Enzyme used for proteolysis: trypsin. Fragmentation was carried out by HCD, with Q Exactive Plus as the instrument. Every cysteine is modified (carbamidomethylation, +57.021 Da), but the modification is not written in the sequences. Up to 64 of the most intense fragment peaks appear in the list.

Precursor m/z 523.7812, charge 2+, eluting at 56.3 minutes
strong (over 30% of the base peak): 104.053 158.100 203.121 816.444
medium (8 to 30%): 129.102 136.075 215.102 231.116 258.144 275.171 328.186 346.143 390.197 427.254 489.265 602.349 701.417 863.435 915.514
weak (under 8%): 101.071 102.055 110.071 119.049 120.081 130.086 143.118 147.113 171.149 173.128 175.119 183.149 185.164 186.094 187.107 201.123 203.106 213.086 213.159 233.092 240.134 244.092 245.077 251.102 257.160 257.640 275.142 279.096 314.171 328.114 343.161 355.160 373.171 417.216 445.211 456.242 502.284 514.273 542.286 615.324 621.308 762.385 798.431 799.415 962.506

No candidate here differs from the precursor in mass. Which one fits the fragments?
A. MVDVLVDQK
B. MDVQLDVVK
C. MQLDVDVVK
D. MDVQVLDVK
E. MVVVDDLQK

Option A, MVDVLVDQK. Matching the b and y ions to the spectrum gives 11 for A, 4 for B, 2 for C, 4 for D and 5 for E.

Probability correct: 0.99
Interpreted peaks:
147.113,y1+
275.171,y2+
390.197,y3+
489.265,y4+
602.349,y5+
701.417,y6+
816.444,y7+
915.514,y8+
231.116,b2+
346.143,b3+
445.211,b4+
129.102,y1-H2O+
130.086,y1-NH3+
257.160,y2-H2O+
258.144,y2-NH3+
373.171,y3-NH3+
798.431,y7-H2O+
799.415,y7-NH3+
203.121,a2+
417.216,a4+
185.164,internal-VL-CO
187.107,internal-VD-CO
213.159,internal-VL
215.102,internal-VD
244.092,internal-DQ
314.171,internal-VDV
328.186,internal-DVL
343.161,internal-VDQ
427.254,internal-VDVL
456.242,internal-LVDQ
101.071,imm Q
104.053,imm M